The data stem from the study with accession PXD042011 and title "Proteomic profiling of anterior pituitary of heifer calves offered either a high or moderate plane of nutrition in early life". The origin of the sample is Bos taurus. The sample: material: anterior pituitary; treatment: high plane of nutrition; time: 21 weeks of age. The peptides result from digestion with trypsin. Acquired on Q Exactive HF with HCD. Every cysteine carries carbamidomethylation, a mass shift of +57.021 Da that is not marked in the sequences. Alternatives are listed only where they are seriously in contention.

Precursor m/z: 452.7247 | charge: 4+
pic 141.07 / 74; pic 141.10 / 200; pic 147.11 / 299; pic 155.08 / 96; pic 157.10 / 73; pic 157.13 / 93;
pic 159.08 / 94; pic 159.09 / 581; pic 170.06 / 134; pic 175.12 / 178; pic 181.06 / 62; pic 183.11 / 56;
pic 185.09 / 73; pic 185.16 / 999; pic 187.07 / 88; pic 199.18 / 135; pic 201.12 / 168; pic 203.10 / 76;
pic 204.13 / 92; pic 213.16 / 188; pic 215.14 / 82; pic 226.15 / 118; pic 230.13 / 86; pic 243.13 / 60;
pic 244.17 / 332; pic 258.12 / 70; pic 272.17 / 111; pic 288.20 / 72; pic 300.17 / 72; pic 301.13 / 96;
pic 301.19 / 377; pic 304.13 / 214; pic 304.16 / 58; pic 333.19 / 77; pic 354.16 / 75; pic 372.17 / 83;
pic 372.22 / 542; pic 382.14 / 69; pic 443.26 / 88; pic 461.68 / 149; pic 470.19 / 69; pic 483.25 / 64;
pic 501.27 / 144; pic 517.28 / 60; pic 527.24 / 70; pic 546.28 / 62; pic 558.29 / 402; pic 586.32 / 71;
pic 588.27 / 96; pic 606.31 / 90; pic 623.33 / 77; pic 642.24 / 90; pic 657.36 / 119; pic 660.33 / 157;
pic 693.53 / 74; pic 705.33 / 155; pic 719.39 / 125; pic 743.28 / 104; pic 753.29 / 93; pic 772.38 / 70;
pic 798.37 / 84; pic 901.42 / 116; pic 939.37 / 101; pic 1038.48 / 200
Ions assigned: y1 +K = 147.11; y2 +P = 244.17; y3 +G = 301.19; y4 +A = 372.22; y5 +E = 501.27; y6 +G = 558.29; y7 +V = 657.36; y8 +D = 772.38; y9 +E = 901.42; y10 +H = 1038.48; y11²⁺ +H = 588.27; y13²⁺ +AY = 705.33; y14²⁺ +W = 798.37; b2 +VI = 213.16; y2-H2O = 226.15; y5-H2O = 483.25; a2 = 185.16; internal GP = 155.08; internal VG = 157.10; internal GE-CO = 159.08; internal GE = 187.07; internal WA-CO = 230.13; internal WA = 258.12; internal IW-CO = 272.17; internal IW = 300.17; internal YH = 301.13; internal HED = 382.14; immonium W = 159.09
What it could be: {"VIWAYHHEDVGEAGPK": 0.99}
Calculated mass: 1806.8689 Da
Precursor mass error: +0.4 ppm
Backbone bonds with an ion: 13 of 15
Organism: Bos taurus
Measured neutral mass: 1806.870 Da